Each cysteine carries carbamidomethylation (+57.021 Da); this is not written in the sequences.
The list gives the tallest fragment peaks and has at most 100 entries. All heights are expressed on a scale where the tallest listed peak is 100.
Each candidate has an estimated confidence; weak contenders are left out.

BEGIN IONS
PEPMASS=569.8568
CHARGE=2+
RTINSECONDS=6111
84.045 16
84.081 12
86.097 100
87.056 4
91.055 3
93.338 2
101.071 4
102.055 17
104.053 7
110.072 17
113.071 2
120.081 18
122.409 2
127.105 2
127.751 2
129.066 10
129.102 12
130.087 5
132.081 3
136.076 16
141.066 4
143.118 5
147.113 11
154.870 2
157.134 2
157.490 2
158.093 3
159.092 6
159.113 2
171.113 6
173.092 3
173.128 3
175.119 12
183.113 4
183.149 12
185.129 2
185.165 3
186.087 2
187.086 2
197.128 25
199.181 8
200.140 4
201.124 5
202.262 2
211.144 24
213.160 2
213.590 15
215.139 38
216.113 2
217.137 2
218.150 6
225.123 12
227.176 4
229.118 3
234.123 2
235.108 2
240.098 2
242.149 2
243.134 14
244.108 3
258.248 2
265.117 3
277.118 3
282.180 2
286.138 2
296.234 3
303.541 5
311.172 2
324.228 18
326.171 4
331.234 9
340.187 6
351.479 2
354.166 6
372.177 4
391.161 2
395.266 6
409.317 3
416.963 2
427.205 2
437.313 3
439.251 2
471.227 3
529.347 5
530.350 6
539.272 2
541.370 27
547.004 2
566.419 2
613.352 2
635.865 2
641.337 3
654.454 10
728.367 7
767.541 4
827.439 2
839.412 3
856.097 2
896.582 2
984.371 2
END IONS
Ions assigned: 86.10 = immonium L/I, 215.14 = a2, 541.37 = y5, 324.23 = internal ILP, 102.06 = a1, 84.05 = immonium E-H2O, 243.13 = b2, 225.12 = b2-H2O, 84.08 = immonium K-NH3, 129.10 = y1-H2O, 147.11 = y1, 654.45 = y6, 331.23 = y3, 354.17 = b3-H2O, 218.15 = y2, 395.27 = internal PLIA, 130.09 = y1-NH3, 201.12 = y2-NH3, 767.54 = y7, 200.14 = y2-H2O, 372.18 = b3, 437.31 = internal ILPL, 896.58 = y8
Possible peptides: {"ELEILPLIAK": "confident"}
Modifications: none; Theoretical neutral mass: 1137.7009 Da; Error: -1.6 ppm; Bond coverage: 7 of 9; From protein: Oxygen regulatory protein NreC (nreC, Q99RN8); Residues: 159-168; Species: Staphylococcus aureus; Measured neutral mass: 1137.699 Da; Order taken from the database: E1-L2, P6-L7

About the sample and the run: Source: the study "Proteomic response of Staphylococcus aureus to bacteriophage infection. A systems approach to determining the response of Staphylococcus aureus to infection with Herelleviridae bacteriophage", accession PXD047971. Sample origin: Staphylococcus aureus. The sample: strain: SA191REV (sequence type 239); material: cells; medium: LB. For digestion, trypsin was used. Spectra from Q Exactive HF.